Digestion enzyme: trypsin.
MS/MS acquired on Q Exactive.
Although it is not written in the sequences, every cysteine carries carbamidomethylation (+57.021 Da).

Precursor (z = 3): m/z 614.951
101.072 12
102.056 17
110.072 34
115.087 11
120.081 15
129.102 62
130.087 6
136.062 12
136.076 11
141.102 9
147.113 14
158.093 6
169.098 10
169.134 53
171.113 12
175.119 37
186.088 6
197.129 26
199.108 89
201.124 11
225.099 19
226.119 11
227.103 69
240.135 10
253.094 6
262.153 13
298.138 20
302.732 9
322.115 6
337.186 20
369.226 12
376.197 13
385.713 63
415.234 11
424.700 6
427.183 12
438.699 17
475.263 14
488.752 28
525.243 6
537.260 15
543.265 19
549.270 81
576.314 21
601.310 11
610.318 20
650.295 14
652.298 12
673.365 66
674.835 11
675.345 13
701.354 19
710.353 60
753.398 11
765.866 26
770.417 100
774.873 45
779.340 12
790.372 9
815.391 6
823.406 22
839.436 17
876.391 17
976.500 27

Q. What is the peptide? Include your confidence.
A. VPEAEKDHS(ph)PPTVNSR
Confidence: secure
Other candidates: nothing close

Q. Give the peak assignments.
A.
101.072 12 unknown
102.056 17 immonium E
110.072 34 immonium H
115.087 11 unknown
120.081 15 unknown
129.102 62 unknown
130.087 6 unknown
136.062 12 unknown
136.076 11 unknown
141.102 9 unknown
147.113 14 unknown
158.093 6 y(1)-17
169.098 10 unknown
169.134 53 a(2)
171.113 12 int PT-28
175.119 37 y(1)
186.088 6 unknown
197.129 26 b(2)
199.108 89 int PT
201.124 11 int TV
225.099 19 int DH-28
226.119 11 unknown
227.103 69 int PE
240.135 10 unknown
253.094 6 int DH
262.153 13 y(2)
298.138 20 int PEA
302.732 9 unknown
322.115 6 unknown
337.186 20 y(6)^2
369.226 12 unknown
376.197 13 y(3)
385.713 63 y(7)^2
415.234 11 unknown
424.700 6 unknown
427.183 12 int PEAE
438.699 17 unknown
475.263 14 y(4)
488.752 28 y(9)-98^2
525.243 6 unknown
537.260 15 unknown
543.265 19 unknown
549.270 81 unknown
576.314 21 y(5)
601.310 11 unknown
610.318 20 y(11)-98^2
650.295 14 y(11)-18^2
652.298 12 unknown
673.365 66 y(6)
674.835 11 y(12)-98^2
675.345 13 unknown
701.354 19 unknown
710.353 60 y(13)-98^2
753.398 11 y(7)-17
765.866 26 unknown
770.417 100 y(7)
774.873 45 y(14)-98^2
779.340 12 unknown
790.372 9 unknown
815.391 6 unknown
823.406 22 y(15)-98^2
839.436 17 y(8)-98
876.391 17 unknown
976.500 27 y(9)-98

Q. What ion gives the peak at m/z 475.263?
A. m/z 475.263: y(4), the last 4 residues (VNSR), charge 1+.

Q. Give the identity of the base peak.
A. Peak m/z 770.417 -> y(7): the last 7 residues (PPTVNSR), charge 1+.

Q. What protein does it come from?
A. Uncharacterized protein (NCU06506, Q7RYG9), residues 116 to 131.